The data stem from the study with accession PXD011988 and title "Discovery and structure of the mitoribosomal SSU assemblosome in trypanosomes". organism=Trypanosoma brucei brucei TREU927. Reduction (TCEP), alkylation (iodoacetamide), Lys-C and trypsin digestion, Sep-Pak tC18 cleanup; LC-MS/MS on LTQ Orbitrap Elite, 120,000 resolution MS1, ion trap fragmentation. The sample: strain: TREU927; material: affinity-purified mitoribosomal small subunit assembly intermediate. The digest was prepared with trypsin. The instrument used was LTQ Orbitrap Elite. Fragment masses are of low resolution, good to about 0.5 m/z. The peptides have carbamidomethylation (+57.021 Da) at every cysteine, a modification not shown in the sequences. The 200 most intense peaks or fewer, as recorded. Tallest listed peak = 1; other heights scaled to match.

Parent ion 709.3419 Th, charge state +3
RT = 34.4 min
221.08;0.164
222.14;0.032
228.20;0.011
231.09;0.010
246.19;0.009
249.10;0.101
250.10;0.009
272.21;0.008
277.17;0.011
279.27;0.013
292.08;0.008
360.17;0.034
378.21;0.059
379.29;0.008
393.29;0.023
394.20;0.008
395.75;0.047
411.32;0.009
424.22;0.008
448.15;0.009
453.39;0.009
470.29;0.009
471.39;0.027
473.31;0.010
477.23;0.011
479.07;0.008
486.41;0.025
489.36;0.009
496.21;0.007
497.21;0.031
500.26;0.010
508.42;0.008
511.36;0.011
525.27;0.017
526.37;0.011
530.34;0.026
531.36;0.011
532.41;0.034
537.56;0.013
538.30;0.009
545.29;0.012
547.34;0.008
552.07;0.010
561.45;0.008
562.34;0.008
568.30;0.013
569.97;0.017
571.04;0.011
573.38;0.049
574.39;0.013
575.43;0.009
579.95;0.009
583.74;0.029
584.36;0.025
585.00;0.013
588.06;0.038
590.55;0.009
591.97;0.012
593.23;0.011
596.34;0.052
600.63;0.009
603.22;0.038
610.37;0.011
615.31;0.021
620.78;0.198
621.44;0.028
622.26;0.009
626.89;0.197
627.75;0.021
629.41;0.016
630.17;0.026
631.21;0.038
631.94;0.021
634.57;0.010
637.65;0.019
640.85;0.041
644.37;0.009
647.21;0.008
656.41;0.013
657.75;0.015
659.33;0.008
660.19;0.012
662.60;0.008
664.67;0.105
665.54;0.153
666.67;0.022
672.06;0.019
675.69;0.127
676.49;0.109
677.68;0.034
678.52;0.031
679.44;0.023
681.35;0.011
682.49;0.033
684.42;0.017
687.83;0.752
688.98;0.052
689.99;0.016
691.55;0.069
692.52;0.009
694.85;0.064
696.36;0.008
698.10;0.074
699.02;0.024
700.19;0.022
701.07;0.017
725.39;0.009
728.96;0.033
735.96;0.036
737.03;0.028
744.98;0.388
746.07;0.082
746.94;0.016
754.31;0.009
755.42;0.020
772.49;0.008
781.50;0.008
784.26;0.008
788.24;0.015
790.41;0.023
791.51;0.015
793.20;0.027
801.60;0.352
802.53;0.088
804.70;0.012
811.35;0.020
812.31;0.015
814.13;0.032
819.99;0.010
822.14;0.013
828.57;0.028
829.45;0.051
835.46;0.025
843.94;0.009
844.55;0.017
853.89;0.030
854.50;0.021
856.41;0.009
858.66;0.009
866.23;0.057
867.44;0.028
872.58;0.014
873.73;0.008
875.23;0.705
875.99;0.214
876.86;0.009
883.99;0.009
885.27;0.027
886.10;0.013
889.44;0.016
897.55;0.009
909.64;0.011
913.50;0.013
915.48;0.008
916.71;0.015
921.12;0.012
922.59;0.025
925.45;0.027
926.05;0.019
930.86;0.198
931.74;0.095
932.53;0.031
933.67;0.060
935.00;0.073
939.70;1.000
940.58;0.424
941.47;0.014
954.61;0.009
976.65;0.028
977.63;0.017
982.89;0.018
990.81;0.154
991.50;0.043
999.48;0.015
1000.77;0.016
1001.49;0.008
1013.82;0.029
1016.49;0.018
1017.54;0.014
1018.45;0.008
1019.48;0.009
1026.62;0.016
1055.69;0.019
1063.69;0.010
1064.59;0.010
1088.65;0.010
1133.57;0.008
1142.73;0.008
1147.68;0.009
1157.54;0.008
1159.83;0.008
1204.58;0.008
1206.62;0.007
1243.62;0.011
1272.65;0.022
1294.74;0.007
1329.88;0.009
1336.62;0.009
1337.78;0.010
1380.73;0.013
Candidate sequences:
- TFEFLCHQSADRYPNLK (0.99)
Molecular formula: C95H140N26O28S; Error: -0.6 ppm; Taxon: Trypanosoma brucei
Ions assigned:
939.70 → y15^2
875.23 → y14^2
744.98 → y12^2
801.60 → y13^2
620.78 → y15-18^3
930.86 → y15-18^2 or y15-17^2
626.89 → y15^3
221.08 → a2
990.81 → b16^2
675.69 → y16^3
664.67 → y11^2
249.10 → b2
378.21 → b3
596.34 → y10^2
360.17 → b3-18
976.65 → y8
828.57 → b13^2
471.39 → y4
790.41 → y6
977.63 → y8 iso1
791.51 → y6 iso1
379.29 → b3 iso1